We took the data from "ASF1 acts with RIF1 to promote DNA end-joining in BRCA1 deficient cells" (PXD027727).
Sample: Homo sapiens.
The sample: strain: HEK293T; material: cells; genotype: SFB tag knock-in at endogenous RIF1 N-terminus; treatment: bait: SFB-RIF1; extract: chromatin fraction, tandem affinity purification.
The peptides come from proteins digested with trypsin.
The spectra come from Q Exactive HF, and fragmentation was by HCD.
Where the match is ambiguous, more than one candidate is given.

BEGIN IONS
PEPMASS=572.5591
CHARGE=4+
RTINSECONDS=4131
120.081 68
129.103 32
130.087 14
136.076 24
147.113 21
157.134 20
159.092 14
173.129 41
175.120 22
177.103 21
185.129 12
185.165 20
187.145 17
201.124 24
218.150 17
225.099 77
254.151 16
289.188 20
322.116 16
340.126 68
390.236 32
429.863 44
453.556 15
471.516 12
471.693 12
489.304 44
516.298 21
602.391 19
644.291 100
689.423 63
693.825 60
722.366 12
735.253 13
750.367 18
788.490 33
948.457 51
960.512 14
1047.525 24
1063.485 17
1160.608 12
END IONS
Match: SHDPEEAIRHDVIVSIVTAAK
Certainty: very strong
PTMs: none
Calculated monoisotopic mass: 2286.1968 Da
Matched intensity: 62%
Bonds covered: 12 of 20
Observed mass: 2286.207 Da
Assignments:
644.291  b11^2+
225.099  b2
340.126  b3
689.423  y7
693.825  b12^2+
429.863  b11^3+
489.304  y5
788.490  y8
129.103  y1-18
390.236  y4
201.124  y2-17
147.113  y1
157.134  int(AI-28)
289.188  y3
602.391  y6
750.367  b13^2+
218.150  y2
322.116  b3-18
130.087  y1-17
185.129  int(AI)